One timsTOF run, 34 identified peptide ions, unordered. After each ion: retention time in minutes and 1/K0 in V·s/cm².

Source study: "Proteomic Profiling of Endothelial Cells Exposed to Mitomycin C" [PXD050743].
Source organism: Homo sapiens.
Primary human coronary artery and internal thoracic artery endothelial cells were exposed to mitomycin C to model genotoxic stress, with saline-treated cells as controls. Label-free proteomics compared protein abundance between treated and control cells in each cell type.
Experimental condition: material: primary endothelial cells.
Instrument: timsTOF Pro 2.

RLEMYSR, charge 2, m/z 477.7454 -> 1/K0 0.846, RT 10.1 min
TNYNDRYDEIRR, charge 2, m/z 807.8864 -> 1/K0 1.042, RT 9.8 min
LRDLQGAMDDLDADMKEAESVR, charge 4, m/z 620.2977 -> 1/K0 0.913, RT 47.0 min
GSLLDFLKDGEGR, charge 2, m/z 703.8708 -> 1/K0 1.026, RT 49.5 min
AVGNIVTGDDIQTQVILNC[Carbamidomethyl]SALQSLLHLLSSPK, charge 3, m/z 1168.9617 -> 1/K0 1.346, RT 63.9 min
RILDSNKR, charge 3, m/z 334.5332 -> 1/K0 0.685, RT 5.8 min
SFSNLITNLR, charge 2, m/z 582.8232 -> 1/K0 0.916, RT 41.8 min
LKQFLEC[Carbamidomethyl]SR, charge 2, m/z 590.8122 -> 1/K0 0.925, RT 15.1 min
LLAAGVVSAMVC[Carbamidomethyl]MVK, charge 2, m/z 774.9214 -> 1/K0 1.135, RT 60.2 min
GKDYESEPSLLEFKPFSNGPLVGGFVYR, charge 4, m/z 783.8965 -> 1/K0 1.047, RT 58.1 min
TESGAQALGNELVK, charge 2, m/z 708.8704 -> 1/K0 0.987, RT 24.7 min
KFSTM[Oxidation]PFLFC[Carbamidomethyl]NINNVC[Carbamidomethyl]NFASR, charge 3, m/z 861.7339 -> 1/K0 0.971, RT 51.9 min
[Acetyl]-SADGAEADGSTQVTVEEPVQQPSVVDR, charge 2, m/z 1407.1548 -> 1/K0 1.319, RT 31.5 min
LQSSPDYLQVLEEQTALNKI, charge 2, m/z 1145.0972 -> 1/K0 1.283, RT 58.1 min
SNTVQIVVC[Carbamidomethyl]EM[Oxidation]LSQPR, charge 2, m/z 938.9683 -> 1/K0 1.147, RT 35.8 min
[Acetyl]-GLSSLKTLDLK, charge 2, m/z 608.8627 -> 1/K0 0.920, RT 36.2 min
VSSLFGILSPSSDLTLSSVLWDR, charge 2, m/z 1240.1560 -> 1/K0 1.322, RT 63.5 min
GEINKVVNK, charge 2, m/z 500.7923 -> 1/K0 0.870, RT 7.9 min
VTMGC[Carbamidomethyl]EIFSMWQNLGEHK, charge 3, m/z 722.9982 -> 1/K0 0.921, RT 58.6 min
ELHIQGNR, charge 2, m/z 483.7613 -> 1/K0 0.833, RT 8.3 min
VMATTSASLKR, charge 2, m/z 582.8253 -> 1/K0 0.909, RT 9.8 min
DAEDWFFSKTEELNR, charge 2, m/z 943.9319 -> 1/K0 1.146, RT 45.5 min
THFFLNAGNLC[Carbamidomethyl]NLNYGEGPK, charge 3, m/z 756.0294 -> 1/K0 0.919, RT 43.7 min
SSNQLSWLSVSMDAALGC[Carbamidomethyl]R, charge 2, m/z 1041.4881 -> 1/K0 1.192, RT 58.6 min
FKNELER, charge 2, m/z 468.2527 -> 1/K0 0.827, RT 9.2 min
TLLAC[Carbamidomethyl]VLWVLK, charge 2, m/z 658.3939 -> 1/K0 0.955, RT 62.4 min
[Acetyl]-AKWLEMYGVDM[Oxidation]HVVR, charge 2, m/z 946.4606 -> 1/K0 1.161, RT 52.4 min
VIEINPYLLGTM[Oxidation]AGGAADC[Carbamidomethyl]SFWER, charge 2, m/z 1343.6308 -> 1/K0 1.364, RT 58.2 min
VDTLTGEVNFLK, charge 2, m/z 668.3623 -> 1/K0 0.969, RT 42.2 min
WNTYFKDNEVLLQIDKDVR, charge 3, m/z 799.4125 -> 1/K0 1.030, RT 48.1 min
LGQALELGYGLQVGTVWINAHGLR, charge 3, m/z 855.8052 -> 1/K0 1.114, RT 59.4 min
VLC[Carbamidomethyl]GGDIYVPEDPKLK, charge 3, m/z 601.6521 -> 1/K0 0.908, RT 32.3 min
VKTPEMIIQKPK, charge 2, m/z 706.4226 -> 1/K0 1.022, RT 17.0 min
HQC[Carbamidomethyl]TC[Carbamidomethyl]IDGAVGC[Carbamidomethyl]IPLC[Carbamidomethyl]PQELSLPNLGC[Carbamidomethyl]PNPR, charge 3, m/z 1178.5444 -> 1/K0 1.109, RT 55.4 min